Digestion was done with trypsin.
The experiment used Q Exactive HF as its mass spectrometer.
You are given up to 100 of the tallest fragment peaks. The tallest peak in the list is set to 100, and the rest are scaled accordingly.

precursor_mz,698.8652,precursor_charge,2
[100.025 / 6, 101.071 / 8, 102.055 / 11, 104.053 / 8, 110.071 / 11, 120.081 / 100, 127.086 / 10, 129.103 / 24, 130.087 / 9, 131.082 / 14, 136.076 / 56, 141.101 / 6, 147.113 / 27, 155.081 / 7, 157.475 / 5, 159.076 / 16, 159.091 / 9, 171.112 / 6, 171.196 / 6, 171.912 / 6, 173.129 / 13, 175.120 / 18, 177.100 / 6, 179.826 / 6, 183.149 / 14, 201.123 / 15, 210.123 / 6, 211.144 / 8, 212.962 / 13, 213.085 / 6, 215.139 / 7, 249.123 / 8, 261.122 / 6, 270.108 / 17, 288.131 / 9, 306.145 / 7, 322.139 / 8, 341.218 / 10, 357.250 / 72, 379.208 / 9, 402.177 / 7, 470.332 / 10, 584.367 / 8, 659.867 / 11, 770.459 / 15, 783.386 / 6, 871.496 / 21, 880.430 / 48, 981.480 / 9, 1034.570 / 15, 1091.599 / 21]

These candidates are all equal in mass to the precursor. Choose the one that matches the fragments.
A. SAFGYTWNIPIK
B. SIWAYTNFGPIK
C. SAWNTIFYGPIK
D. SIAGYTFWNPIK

The answer is A.

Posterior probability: 0.99
Peak identities: immonium F = 120.081 | y3 = 357.250 | immonium Y = 136.076 | y1 = 147.113 | y1-H2O = 129.103 | y7 = 871.496 | y9 = 1091.599 | b2 = 159.076 | y6 = 770.459 | y8 = 1034.570 | internal IP-CO = 183.149 | a2 = 131.082 | y4 = 470.332 | b3-H2O = 288.131 | y1-NH3 = 130.087 | immonium W = 159.091 | internal GYT = 322.139 | y5 = 584.367 | internal IP = 211.144 | b3 = 306.145 | internal TWN = 402.177